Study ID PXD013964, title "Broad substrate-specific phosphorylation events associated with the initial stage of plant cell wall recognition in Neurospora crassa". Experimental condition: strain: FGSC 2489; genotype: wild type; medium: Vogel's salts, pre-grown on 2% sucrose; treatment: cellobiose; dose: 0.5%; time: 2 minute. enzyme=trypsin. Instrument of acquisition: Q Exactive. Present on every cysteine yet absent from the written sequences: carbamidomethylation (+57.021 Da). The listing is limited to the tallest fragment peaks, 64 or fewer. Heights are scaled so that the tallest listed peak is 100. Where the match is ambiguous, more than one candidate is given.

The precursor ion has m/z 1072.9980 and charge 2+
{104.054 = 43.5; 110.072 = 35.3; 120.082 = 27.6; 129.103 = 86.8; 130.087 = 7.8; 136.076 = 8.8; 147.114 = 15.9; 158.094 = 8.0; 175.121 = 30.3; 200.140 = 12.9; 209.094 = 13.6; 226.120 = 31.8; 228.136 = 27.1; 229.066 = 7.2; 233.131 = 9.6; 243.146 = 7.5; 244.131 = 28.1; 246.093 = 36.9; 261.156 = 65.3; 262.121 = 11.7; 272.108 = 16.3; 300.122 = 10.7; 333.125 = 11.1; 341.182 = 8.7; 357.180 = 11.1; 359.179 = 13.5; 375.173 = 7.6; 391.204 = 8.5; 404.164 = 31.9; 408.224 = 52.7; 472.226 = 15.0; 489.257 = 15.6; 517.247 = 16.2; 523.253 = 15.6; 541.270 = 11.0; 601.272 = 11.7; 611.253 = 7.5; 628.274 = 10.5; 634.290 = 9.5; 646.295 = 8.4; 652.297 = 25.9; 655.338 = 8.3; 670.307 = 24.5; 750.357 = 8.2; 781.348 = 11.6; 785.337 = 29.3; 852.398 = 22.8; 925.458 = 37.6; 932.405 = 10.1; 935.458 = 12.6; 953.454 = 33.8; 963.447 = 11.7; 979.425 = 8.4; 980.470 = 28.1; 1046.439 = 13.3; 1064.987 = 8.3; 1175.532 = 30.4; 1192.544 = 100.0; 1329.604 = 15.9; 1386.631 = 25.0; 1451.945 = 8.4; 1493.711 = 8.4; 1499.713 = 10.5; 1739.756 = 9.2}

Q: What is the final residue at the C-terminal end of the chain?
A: Lysine, K.

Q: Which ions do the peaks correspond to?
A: y1 +K at 147.114; y2 +N at 261.156; y3 +F at 408.224; y4 +D at 523.253; y5 +E at 652.297; y6 +E at 781.348; y8 +KA at 980.470; y10 +PD at 1192.544; y11 +H at 1329.604; y12 +G at 1386.631; y13 +L at 1499.713; y13++ at 750.357; b4 at 404.164; b5 +L at 517.247; b6 +E at 646.295; b9 +LGH at 953.454; b14 at 1493.711; y1-H2O at 129.103; y1-NH3 at 130.087; y2-H2O at 243.146; y2-NH3 at 244.131; y3-NH3 at 391.204; y5-H2O at 634.290; y8-NH3 at 963.447; y10-NH3 at 1175.532; b3-H2O at 272.108; b6-H2O at 628.274; b9-H2O at 935.458; a3 at 262.121; a9 at 925.458; int KA at 200.140; int NL at 228.136; int MN at 246.093; int SMN at 333.125; int PDK at 341.182; int NLE at 357.180; int MNL at 359.179; int PDKAEE at 670.307; imm. M at 104.054; imm. H at 110.072; imm. F at 120.082

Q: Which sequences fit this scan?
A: ASMNLELGHPDKAEEDFNK
ID confidence: very high